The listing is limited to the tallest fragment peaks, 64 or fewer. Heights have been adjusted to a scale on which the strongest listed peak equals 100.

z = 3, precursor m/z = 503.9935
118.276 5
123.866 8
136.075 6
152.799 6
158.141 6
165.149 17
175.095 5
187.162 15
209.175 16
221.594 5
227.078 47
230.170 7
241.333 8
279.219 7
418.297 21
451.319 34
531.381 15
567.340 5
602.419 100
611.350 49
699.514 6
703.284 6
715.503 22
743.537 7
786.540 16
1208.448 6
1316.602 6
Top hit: (+304.21)-LIALAIC(+57.02)K(+304.21)
Conf.: almost certain, 99%
Could also be: none found
Modified residues: a TMTpro tag on the N-terminus, carbamidomethylation on C7 and a TMTpro tag on K8
Molecular formula: C57[13C]14H126N12[15N]4O16S
Calculated monoisotopic mass: 1508.9610 Da
Cleavages seen: 7 of 7
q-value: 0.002
Precursor neutral mass: 1508.959 Da
Matched peaks: 602.419 = b3, 611.350 = y2, 451.319 = y1, 715.503 = b4, 418.297 = b1, 786.540 = b5, 531.381 = b2

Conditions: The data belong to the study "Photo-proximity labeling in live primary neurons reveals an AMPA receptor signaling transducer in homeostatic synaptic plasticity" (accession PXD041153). Origin (species): Rattus norvegicus. The enzyme used for digestion was trypsin. Instrument | Orbitrap Exploris 480. Charge deconvolution was applied to those fragments whose charge was readable.